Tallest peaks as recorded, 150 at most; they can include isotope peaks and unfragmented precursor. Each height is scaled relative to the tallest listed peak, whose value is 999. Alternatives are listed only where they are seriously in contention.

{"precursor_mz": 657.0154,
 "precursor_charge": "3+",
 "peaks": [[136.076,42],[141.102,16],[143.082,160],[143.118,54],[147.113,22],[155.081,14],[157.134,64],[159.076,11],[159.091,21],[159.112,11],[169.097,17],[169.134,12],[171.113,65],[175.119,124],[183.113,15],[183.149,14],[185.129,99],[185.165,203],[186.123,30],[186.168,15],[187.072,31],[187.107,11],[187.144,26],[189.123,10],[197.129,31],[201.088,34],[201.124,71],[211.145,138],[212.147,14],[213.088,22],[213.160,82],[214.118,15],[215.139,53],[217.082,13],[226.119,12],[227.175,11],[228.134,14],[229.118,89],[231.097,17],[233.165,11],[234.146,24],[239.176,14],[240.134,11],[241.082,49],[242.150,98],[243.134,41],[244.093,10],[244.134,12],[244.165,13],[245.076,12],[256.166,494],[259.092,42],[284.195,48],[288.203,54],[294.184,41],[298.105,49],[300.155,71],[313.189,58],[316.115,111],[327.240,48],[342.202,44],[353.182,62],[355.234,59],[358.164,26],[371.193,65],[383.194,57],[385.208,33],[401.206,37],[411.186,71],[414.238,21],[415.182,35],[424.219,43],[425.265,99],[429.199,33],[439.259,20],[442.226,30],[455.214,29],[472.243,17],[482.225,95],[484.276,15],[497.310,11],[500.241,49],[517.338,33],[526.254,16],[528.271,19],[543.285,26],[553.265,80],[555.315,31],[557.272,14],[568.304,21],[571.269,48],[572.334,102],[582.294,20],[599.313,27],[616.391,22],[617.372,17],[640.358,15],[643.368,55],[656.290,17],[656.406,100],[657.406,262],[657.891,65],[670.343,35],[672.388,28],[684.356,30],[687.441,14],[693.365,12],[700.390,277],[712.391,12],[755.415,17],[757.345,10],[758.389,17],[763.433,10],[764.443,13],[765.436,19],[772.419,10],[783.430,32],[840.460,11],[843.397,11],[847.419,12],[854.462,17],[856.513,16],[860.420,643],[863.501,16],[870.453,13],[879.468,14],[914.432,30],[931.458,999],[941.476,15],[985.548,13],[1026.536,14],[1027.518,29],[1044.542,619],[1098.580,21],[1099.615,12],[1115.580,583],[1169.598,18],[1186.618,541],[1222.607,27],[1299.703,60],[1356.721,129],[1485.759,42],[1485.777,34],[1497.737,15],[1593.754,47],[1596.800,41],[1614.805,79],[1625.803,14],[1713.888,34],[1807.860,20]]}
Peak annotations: 175.119 = y1, 288.203 = y2, 425.265 = y3, 572.334 = y4, 643.368 = y5, 700.390 = y6, 860.420 = y7, 931.458 = y8, 1044.542 = y9, 1115.580 = y10, 1186.618 = y11, 1299.703 = y12, 1356.721 = y13, 1485.759 = y14, 1614.805 = y15, 1713.888 = y16, 143.082 = b2, 256.166 = b3, 355.234 = b4, 484.276 = b5, 670.343 = b7, 783.430 = b8, 854.462 = b9, 843.397 = y7-17, 914.432 = y8-17, 1027.518 = y9-17, 1169.598 = y11-17, 1596.800 = y15-18, 327.240 = a4, 143.118 = internal GL-28, 157.134 = internal AL-28, 159.076 = internal EG-28, 171.113 = internal GL, 185.129 = internal AL, 185.165 = internal LV-28, 187.072 = internal EG, 201.124 = internal VE-28, 213.160 = internal LV, 229.118 = internal VE, 231.097 = internal EE-28, 241.082 = internal EE-18, 242.150 = internal GLA, 259.092 = internal EE, 284.195 = internal ALV, 298.105 = internal EEG-18, 300.155 = internal EGL, 313.189 = internal GLAA, 316.115 = internal EEG, 342.202 = internal LVE, 358.164 = internal VEE, 371.193 = internal EGLA, 415.182 = internal VEEG, 429.199 = internal EEGL, 186.168 = internal LV-28+i
Peptide call: AALVEEGLAALAC[Carbamidomethyl]GAFHIR - confident
Mods: carbamidomethylation on C13
Theoretical neutral mass: 1968.0251 Da
Explained intensity: 72%
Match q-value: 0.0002
Protein: Argininosuccinate synthase (argG2, A0ABY3ZE20)

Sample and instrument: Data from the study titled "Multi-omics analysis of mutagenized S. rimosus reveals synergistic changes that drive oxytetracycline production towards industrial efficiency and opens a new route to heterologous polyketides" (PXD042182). The origin of the sample is Streptomyces rimosus subsp. rimosus. Glass-bead lysis in ammonium bicarbonate, trifluoroethanol, DTT/iodoacetamide, trypsin digestion, SepPak cleanup; nanoLC C18 67 min gradient on Q Exactive Plus, data-dependent top 10 HCD; MaxQuant label-free quantification. Sample conditions: material: cells. The peptides result from digestion with trypsin. The software merged each recognised isotope cluster into one peak at charge 1.